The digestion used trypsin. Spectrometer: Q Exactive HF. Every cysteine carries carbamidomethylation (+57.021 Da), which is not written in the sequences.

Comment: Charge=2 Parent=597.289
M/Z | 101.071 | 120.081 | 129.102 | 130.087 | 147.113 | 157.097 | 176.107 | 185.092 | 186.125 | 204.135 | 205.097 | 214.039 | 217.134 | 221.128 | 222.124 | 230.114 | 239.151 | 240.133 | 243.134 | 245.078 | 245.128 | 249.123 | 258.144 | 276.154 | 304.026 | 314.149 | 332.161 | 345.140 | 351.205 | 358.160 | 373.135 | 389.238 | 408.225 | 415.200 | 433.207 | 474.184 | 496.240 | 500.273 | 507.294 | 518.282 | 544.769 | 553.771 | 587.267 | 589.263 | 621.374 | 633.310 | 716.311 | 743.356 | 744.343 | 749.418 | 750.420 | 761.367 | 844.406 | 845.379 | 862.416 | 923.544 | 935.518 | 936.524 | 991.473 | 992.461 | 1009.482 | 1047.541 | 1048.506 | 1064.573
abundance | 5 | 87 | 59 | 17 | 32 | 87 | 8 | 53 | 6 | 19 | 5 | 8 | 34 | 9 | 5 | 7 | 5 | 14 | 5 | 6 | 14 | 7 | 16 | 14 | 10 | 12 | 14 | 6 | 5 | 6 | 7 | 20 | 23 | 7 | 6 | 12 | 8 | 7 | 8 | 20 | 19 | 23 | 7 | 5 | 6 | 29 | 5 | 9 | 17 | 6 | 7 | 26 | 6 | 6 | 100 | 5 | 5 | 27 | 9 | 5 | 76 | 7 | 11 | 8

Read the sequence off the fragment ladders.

The precursor at m/z 597.289, charge 2+, has a neutral mass of 1192.563 Da.

The y ions, taken from the C-terminus, build up from water plus a proton (19.018):
y1 147.113: +128.095 = K
y2 276.154: +129.041 = E
y3 389.238: +113.084 = L/I
y4 518.282: +129.044 = E
y5 633.310: +115.028 = D
y6 761.367: +128.057 = Q
y7 862.416: +101.049 = T
y8 1009.482: +147.066 = F
What remains between the final y ion and the whole peptide (MH+)? 184.09 = maybe P + S; order not shown

b-ion ladder, read starting at the N-terminus, from a single proton (1.007):
b2 185.092: +184.085 = maybe P + S; order not shown
b3 332.161: +147.069 = F
b4 433.207: +101.046 = T

Combined: (184.085 Da)FTQDELEK. These steps give only the mass of each gap. I and L are not distinguished.

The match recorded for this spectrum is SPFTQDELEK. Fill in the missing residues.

The gap of 184.085 is SP, calculated 184.085.
Total: 1192.561 Da calculated, 1192.563 Da from the precursor.

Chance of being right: 99%
Peak labels:
862.42: y(7)
120.08: imm F
157.10: a(2)
1009.48: y(8)
129.10: y(1)-H2O
185.09: b(2)
217.13: int(PF-CO)
147.11: y(1)
633.31: y(5)
761.37: y(6)
553.77: y(9)^2
518.28: y(4)
389.24: y(3)
544.77: y(9)-H2O^2
744.34: y(6)-NH3
130.09: y(1)-NH3
258.14: y(2)-H2O
245.13: int(PF)
332.16: b(3)
276.15: y(2)
314.15: b(3)-H2O
474.18: int(TQDE)
221.13: int(FT-CO)
743.36: y(6)-H2O
991.47: y(8)-H2O
496.24: y(8)-H2O^2
373.14: int(QDE)
500.27: y(4)-H2O
249.12: int(FT)
415.20: b(4)-H2O
230.11: int(TQ)
433.21: b(4)
245.08: int(DE)
845.38: y(7)-NH3
345.14: int(TQD)
358.16: int(DEL)
844.41: y(7)-H2O
101.07: imm Q
992.46: y(8)-NH3
589.26: int(PFTQD)
243.13: int(EL)
Probably co-isolated: KQSVELVGFGK (2+, m/z 596.34): y(2) 204.14, y(3) 351.21, y(4) 408.23, y(5) 507.29, y(7) 749.42, y(9) 935.52